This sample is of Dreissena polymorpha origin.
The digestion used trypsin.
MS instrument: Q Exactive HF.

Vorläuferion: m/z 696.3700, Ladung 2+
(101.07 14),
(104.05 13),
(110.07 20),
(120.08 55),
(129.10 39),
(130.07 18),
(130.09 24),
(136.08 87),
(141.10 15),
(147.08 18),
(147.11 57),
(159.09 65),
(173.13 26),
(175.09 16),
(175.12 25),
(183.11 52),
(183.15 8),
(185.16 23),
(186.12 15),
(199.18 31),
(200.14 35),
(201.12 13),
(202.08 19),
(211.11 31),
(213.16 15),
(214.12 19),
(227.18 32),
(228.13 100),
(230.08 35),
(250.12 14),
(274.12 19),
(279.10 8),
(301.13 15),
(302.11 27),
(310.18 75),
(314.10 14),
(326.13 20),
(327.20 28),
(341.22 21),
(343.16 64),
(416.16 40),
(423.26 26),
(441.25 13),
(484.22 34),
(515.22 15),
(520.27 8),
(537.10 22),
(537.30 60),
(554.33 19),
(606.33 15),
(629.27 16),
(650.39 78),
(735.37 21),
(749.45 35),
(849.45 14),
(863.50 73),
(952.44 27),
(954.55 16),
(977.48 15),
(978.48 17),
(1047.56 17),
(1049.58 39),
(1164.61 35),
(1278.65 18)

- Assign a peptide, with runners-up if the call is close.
  INDWNVLNLYK [0.99]

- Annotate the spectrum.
  228.13 = b2 | 136.08 = imm Y | 650.39 = y5 | 310.18 = y2 | 863.50 = y7 | 159.09 = imm W | 343.16 = b3 | 537.30 = y4 | 147.11 = y1 | 416.16 = NDW internal | 129.10 = y1-H2O | 1049.58 = y8 | 1164.61 = y9 | 230.08 = ND internal | 749.45 = y6 | 200.14 = a2 | 211.11 = b2-NH3 | 327.20 = NVL internal | 302.11 = DW internal | 952.44 = b8-NH3 | 423.26 = y3 | 130.09 = y1-NH3 | 185.16 = VL-CO internal | 341.22 = LNL internal | 326.13 = b3-NH3 | 202.08 = ND-CO internal | 214.12 = NV internal | 274.12 = DW-CO internal | 1278.65 = y10 | 186.12 = NV-CO internal | 213.16 = VL internal | 515.22 = DWNV internal | 301.13 = WN internal | 441.25 = NVLN internal | 520.27 = y4-NH3

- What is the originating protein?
  Uncharacterized protein (DPMN_131114, A0A9D4H414), residues 19 to 29.